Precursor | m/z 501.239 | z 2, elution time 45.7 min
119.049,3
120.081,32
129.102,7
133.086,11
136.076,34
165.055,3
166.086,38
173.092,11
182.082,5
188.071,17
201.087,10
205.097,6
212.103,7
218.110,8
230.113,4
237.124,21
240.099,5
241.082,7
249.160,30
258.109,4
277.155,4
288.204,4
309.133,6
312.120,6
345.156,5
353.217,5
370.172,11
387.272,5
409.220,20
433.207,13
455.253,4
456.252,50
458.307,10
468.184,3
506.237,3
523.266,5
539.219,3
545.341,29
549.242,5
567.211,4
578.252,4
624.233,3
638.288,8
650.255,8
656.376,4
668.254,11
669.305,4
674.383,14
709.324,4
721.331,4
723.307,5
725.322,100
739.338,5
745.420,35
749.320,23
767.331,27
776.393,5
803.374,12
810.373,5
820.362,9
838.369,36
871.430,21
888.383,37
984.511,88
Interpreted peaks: 120.081 [imm. F], 136.076 [imm. Y], 166.086 [y1], 249.160 [a2], 277.155 [b2], 409.220 [y3], 506.237 [y4-H2O], 725.322 [y7], 888.383 [y8]
Putative peptide: IYGGSDSRF
Assignment confidence: 85%
Lower-ranked matches: n/a
Mods: none | Chemical formula: C44H64N12O15 | Matched intensity: 32% | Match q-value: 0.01 | Organism: Homo sapiens | Observed mass: 1000.463 Da
Looks chimeric with: QEAESAVRL, charge 2, m/z 501.77; its peaks: 258.109 [b2], 288.204 [y2], 387.272 [y3], 458.307 [y4], 545.341 [y5], 674.383 [y6], 745.420 [y7], 871.430 [b8]

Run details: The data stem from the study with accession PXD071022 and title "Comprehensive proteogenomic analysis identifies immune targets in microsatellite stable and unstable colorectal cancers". The sample analysed here came from Homo sapiens. No protease step here; the peptides were measured undigested. Instrument = Orbitrap Ascend.